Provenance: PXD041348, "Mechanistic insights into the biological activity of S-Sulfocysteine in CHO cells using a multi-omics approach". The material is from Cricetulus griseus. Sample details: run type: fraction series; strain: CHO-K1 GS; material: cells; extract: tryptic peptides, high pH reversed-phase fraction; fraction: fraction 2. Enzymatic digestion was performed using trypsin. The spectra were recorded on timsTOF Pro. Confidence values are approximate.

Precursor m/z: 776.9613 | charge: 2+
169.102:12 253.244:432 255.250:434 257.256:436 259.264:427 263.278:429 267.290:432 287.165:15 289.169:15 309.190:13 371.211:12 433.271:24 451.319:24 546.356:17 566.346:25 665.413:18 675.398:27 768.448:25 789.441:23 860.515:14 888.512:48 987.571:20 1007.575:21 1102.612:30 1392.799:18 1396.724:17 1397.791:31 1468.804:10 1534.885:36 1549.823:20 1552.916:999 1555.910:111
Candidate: [TMTpro]-QIENVVDK[TMTpro] (0.90)
Molecular formula: C56[13C]14H119N13[15N]4O21; Monoisotopic mass: 1551.9118 Da; Mass error: -2.4 ppm; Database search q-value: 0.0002; Neutral mass: 1551.908 Da; Residues the ladder does not order: none
Fragment assignments:
169.102 12 ?
253.244 432 ?
255.250 434 ?
257.256 436 ?
259.264 427 ?
263.278 429 ?
267.290 432 ?
287.165 15 ?
289.169 15 ?
309.190 13 ?
371.211 12 ?
433.271 24 b1
451.319 24 y1
546.356 17 b2
566.346 25 y2
665.413 18 y3
675.398 27 b3
768.448 25 parent-NH3²⁺
789.441 23 b4
860.515 14 y5-H2O
888.512 48 b5
987.571 20 b6
1007.575 21 y6
1102.612 30 b7
1392.799 18 ?
1396.724 17 ?
1397.791 31 ?
1468.804 10 ?
1534.885 36 ?
1549.823 20 ?
1552.916 999 parent
1555.910 111 ?